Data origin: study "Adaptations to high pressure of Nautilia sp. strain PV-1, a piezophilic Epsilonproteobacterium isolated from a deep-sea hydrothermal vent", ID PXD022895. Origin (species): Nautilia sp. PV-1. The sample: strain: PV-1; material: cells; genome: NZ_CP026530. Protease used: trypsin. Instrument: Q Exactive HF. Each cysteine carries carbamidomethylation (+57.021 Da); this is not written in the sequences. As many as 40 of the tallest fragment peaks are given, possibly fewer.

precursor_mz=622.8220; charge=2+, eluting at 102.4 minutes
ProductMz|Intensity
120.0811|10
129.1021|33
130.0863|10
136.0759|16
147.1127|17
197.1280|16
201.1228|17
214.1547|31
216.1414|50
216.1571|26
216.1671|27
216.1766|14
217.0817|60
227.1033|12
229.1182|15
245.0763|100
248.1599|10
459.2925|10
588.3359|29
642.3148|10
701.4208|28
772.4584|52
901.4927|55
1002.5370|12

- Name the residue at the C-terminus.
  Lysine, i.e. K.

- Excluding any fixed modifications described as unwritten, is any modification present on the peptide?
  None.

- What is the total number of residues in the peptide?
  It contains 12 residues.

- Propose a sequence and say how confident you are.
  #1 DEVEALEAAGIK	99%

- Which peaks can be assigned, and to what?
  b2 (245.0763); a2 (217.0817); y9 (901.4927); y8 (772.4584); y1-H2O (129.1021); y6 (588.3359); y7 (701.4208); y1 (147.1127); internal-EV-CO (201.1228); internal-EV (229.1182); y1-NH3 (130.0863); y5 (459.2925)

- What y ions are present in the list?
  y1, y5, y6, y7, y8 and y9.